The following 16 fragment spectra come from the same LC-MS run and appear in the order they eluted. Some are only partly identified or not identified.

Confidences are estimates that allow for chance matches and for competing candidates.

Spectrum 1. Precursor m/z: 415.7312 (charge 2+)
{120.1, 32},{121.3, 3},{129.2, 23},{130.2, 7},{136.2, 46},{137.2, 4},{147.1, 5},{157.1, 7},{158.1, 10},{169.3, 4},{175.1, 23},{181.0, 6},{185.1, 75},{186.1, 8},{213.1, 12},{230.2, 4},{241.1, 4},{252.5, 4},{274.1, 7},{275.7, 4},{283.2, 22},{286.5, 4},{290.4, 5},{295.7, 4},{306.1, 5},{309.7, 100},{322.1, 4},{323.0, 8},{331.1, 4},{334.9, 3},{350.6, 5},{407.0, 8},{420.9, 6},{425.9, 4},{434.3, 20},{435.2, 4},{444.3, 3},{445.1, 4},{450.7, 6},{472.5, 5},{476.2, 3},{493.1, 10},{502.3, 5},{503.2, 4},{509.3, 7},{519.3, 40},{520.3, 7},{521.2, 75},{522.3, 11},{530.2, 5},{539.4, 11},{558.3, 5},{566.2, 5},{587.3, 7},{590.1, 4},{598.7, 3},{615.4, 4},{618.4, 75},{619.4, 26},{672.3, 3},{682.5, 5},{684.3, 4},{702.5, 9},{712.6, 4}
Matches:
#1 LVPSQMR	good, 90%
Elemental formula: C35H63N11O10S
Error: -0.2 ppm
Explained intensity: 53%
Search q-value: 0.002
Fragment matches: y1 +R at 175.1 | y2 +M at 306.1 | y3 +Q at 434.3 | y4 +S at 521.2 | y5 +P at 618.4 | y5(2+) at 309.7 | b2 +LV at 213.1 | y1-H2O at 157.1 | y1-NH3 at 158.1 | a2 at 185.1 | prec-H2O(2+) at 407.0 | y3 M+1 at 435.2 | y4 M+1 at 522.3 | y5 M+1 at 619.4

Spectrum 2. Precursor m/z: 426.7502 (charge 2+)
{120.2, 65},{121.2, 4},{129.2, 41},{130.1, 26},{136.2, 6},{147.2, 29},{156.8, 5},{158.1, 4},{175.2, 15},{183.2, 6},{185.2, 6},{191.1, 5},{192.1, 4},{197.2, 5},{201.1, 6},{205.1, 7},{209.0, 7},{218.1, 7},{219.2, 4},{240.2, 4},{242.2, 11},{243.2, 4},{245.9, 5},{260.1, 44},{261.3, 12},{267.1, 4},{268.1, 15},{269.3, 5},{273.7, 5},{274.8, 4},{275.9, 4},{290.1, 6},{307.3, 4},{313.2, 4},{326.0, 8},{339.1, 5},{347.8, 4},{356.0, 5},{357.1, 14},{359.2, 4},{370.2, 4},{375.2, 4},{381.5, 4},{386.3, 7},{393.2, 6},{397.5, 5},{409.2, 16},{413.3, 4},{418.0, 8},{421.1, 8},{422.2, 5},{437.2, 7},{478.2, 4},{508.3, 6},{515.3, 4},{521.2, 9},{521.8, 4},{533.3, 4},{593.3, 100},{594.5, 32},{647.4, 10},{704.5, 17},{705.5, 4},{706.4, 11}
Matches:
#1 (pyro)-QRPIDLK	tentative, 50%
#2 something unlisted	tentative, 50%
Fragment matches: y1 +K at 147.2 | y2 +L at 260.1 | y3 +D at 375.2 | b2 +(pyro)-QR at 268.1 | b4 +PI at 478.2 | b5 +D at 593.3 | b6 +L at 706.4 | y1-H2O at 129.2 | y2-H2O at 242.2 | a2 at 240.2

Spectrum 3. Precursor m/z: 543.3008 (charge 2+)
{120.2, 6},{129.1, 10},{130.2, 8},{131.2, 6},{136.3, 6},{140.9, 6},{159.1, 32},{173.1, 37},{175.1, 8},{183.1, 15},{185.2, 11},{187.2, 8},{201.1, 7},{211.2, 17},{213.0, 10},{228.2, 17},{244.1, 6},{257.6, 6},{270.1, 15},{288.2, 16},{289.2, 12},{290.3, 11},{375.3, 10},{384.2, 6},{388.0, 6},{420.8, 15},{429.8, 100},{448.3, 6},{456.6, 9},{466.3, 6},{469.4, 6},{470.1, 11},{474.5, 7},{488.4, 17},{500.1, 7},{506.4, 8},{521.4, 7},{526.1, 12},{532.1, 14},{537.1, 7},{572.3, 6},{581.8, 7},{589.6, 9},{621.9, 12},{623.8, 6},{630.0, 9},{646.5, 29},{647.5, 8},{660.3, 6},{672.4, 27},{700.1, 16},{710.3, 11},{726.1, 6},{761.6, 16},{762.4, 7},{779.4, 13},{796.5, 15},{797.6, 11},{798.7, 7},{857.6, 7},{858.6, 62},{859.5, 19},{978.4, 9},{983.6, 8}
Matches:
#1 LNPDGTLTVR	firm, 98%
Elemental formula: C46H80N14O16
Error: -0.6 ppm
Explained intensity: 37%
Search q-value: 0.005
Fragment matches: y1 +R at 175.1 | y3 +TV at 375.3 | y4 +L at 488.4 | y5 +T at 589.6 | y6 +G at 646.5 | y7 +D at 761.6 | y8 +P at 858.6 | y8(2+) at 429.8 | b2 +LN at 228.2 | b2-NH3 at 211.2 | y6 M+1 at 647.5 | y7 M+1 at 762.4 | y8 M+1 at 859.5

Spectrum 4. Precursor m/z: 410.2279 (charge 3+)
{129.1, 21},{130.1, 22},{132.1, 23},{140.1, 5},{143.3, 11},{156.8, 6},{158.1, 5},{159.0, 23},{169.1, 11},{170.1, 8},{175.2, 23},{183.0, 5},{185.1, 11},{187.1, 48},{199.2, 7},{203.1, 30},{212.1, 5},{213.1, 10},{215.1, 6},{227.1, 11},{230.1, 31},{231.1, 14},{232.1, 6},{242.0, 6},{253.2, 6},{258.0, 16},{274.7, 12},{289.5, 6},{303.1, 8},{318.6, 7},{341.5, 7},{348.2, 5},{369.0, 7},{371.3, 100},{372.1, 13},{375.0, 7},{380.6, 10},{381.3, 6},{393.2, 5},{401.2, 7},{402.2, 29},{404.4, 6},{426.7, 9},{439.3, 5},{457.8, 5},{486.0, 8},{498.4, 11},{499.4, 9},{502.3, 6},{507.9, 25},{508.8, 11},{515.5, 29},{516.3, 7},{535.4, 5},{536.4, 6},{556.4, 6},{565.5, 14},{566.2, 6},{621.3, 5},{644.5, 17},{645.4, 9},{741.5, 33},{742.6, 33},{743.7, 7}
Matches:
#1 AWTEPELVKR	firm, 98%
Elemental formula: C56H89N15O16
Error: +0.6 ppm
Explained intensity: 39%
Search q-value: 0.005
Fragment matches: y1 +R at 175.2 | y2 +K at 303.1 | y3 +V at 402.2 | y4 +L at 515.5 | y5 +E at 644.5 | y6 +P at 741.5 | y6(2+) at 371.3 | b2 +AW at 258.0 | y1-NH3 at 158.1 | y4-NH3 at 498.4 | a2 at 230.1 | immonium W at 159.0 | y4 M+1 at 516.3 | y5 M+1 at 645.4

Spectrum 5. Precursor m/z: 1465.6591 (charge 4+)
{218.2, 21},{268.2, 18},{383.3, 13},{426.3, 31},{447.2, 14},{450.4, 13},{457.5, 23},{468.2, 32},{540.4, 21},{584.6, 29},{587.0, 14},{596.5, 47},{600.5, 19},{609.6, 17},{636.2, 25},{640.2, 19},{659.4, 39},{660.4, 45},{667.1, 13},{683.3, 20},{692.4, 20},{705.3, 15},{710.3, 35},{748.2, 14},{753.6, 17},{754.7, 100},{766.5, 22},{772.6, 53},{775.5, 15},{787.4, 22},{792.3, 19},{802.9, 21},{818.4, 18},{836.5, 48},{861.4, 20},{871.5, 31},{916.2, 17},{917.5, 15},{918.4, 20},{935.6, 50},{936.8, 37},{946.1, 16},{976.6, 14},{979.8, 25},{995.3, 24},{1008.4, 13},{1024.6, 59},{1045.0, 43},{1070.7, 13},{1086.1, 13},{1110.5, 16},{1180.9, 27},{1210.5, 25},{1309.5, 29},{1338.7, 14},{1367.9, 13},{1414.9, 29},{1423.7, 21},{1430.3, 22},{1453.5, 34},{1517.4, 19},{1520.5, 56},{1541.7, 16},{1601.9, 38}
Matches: no peptide assigned

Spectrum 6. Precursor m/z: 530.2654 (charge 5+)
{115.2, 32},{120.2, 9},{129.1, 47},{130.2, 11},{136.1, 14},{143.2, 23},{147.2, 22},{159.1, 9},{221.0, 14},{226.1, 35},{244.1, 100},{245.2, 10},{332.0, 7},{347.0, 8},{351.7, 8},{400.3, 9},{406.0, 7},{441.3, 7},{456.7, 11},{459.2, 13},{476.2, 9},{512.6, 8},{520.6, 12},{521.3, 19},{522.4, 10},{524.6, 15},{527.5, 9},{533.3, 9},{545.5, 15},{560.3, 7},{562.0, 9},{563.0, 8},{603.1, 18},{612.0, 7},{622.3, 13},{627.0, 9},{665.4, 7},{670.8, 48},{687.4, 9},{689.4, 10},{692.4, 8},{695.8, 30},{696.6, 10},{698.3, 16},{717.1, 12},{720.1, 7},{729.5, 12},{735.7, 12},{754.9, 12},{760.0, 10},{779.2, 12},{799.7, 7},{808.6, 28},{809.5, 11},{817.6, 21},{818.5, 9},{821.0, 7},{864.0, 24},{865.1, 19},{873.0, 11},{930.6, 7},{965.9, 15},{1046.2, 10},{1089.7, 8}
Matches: unknown

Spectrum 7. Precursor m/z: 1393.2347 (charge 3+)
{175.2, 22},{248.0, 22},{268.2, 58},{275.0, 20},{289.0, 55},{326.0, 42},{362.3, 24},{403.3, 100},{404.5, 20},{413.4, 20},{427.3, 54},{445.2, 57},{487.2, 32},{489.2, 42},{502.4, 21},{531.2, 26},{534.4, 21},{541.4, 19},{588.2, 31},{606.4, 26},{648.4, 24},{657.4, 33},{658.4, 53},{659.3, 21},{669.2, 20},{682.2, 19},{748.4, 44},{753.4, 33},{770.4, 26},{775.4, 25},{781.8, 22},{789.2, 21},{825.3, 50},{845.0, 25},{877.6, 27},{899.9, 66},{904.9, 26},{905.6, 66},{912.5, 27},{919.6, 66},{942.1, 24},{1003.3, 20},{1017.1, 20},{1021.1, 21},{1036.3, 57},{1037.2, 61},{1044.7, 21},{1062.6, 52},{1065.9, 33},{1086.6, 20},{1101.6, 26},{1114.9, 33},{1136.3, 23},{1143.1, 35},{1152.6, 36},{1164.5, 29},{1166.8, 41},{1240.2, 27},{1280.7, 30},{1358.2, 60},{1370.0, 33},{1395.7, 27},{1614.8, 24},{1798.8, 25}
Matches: unidentified

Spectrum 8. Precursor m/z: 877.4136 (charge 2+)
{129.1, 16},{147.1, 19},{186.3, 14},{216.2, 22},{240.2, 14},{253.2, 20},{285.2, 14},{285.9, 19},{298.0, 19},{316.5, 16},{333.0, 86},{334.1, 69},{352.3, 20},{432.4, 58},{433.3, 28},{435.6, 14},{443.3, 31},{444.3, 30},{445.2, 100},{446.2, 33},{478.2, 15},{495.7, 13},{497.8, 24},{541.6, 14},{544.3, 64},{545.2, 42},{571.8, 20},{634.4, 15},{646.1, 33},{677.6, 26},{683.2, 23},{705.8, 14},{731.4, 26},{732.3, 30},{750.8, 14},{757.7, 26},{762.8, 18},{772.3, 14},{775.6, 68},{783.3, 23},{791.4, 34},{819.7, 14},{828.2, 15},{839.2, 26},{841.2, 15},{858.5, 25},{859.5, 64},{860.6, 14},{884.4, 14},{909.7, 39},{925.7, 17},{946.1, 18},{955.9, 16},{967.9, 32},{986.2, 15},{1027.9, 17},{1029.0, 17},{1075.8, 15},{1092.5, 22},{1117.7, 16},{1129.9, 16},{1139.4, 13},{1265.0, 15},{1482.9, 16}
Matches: not identified

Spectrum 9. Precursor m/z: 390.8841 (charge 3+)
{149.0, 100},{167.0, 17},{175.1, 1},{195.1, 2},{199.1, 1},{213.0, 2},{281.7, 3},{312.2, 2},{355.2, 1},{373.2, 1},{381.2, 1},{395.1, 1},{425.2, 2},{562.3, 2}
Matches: none found

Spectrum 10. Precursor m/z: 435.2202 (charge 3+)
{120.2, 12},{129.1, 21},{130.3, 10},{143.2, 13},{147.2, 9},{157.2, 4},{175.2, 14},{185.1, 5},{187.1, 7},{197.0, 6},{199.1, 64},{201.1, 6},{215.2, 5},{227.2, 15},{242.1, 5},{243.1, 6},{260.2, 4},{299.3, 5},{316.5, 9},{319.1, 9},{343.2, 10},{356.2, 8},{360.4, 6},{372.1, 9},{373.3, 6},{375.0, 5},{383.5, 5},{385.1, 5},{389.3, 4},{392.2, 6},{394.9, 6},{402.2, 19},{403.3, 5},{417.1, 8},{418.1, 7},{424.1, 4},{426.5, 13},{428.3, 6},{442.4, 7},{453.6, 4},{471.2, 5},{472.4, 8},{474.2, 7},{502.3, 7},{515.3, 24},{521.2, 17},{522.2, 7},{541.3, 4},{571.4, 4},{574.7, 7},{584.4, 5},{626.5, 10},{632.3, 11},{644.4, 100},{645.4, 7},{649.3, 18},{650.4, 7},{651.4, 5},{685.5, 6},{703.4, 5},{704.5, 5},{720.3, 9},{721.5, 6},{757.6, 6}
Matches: no confident match

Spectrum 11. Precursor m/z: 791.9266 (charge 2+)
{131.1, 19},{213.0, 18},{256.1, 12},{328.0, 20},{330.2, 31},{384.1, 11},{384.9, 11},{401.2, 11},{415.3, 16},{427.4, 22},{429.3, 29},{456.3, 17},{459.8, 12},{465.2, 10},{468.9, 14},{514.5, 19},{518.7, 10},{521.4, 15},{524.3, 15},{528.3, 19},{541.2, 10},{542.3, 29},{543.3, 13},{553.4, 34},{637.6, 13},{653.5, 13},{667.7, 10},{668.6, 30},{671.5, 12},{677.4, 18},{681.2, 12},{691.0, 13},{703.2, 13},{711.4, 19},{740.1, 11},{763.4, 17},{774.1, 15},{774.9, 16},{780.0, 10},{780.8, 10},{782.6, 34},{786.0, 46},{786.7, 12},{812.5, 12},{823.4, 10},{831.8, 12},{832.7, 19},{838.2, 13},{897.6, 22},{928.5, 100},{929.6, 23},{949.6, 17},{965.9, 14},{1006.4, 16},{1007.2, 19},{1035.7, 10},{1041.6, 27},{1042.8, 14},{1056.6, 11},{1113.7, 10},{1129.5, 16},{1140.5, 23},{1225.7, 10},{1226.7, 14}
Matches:
#1 LTDLVLPGADAGAVDR	good, 90%
Elemental formula: C68H115N19O24
Error: +1.5 ppm
Explained intensity: 29%
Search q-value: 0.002
Fragment matches: y10 at 928.5 | y11 +L at 1041.6 | y11(2+) at 521.4 | y12 +V at 1140.5 | b3 +LTD at 330.2 | b5 +LV at 542.3 | b5-H2O at 524.3 | a4 at 415.3 | prec-H2O(2+) at 782.6 | b5 M+1 at 543.3 | y10 M+1 at 929.6 | y11 M+1 at 1042.8

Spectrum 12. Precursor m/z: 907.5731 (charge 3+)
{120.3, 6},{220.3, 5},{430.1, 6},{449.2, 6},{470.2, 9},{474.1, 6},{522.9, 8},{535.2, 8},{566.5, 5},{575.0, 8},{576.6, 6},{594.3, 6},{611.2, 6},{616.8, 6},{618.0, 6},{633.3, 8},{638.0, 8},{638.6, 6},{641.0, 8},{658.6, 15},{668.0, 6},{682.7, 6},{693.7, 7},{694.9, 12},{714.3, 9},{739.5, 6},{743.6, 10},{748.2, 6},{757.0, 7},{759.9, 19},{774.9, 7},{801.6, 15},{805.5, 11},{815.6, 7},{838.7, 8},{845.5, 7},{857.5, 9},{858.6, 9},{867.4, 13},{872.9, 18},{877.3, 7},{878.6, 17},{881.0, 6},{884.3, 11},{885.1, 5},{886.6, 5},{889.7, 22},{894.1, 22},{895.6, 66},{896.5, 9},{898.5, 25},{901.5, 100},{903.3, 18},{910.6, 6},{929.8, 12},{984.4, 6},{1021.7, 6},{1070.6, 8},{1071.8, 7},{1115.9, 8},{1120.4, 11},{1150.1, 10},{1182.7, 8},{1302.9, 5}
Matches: not identified

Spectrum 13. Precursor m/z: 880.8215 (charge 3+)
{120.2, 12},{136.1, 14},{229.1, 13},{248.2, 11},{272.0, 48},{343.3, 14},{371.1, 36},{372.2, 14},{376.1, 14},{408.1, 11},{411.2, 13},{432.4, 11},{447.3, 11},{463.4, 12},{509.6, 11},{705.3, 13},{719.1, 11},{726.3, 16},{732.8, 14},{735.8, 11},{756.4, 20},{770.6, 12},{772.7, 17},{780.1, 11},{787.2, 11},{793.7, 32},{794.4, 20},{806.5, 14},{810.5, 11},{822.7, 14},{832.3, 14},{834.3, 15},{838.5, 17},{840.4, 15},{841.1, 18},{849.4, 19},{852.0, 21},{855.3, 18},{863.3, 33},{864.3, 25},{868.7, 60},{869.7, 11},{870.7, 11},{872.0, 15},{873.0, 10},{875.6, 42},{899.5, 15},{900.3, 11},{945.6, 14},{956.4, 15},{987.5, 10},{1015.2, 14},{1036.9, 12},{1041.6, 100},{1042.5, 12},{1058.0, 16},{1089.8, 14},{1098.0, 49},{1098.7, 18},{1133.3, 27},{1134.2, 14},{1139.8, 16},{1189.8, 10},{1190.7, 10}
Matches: none found

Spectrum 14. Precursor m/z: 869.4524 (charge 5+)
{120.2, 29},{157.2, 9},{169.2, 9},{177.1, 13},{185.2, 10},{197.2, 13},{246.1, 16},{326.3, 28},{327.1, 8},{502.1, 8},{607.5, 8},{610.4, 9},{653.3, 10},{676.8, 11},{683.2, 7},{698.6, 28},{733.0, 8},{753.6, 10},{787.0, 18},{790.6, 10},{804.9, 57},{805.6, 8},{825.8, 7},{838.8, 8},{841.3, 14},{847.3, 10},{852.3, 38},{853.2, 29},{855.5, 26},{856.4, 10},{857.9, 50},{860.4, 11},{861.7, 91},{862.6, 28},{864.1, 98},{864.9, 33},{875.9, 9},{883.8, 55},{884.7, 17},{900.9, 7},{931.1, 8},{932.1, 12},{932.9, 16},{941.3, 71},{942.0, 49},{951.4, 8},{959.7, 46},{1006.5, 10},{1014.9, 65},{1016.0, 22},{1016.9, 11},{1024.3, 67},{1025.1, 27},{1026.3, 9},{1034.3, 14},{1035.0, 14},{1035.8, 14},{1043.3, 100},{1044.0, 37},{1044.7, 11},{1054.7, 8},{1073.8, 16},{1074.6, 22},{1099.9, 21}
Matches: unidentified

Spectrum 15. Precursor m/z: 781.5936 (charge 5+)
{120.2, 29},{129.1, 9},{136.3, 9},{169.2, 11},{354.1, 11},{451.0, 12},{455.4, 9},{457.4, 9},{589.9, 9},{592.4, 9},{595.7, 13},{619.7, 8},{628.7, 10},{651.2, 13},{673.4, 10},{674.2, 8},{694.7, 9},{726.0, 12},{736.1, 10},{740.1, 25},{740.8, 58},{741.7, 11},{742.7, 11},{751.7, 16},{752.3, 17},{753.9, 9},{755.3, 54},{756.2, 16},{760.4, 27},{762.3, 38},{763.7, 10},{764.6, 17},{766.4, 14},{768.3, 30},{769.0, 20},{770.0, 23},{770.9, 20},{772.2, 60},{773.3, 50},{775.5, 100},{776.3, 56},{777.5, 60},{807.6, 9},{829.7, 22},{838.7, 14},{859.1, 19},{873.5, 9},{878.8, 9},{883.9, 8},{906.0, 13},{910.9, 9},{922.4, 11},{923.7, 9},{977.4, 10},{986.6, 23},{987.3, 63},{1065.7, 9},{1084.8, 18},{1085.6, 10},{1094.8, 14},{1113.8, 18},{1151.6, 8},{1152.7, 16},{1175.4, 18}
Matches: unidentified

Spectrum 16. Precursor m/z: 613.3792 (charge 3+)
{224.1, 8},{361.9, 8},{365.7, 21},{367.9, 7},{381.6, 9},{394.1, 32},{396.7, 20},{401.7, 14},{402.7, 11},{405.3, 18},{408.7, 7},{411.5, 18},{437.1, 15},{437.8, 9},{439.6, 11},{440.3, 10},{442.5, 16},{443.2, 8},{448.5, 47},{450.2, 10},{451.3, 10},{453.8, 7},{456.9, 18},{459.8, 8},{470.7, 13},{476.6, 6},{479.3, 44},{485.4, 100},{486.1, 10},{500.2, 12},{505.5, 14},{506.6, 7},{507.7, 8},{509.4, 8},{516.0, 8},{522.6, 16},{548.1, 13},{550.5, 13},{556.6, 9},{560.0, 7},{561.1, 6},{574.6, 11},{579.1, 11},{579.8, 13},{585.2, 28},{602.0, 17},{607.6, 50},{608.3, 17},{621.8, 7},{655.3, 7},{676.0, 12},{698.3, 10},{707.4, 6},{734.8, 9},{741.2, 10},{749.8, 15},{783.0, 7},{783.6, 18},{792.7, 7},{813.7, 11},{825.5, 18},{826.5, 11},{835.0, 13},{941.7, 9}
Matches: no peptide assigned

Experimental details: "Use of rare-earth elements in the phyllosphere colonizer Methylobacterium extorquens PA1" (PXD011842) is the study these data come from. Sample organism: Methylorubrum extorquens PA1. Conditions of this sample: strain: PA1; material: bacterial cells; setting: in planta (Arabidopsis thaliana phyllosphere). Digestion was done with trypsin. Spectra from Orbitrap Fusion, fragmentation method HCD. Fragment tolerance: 0.5 m/z.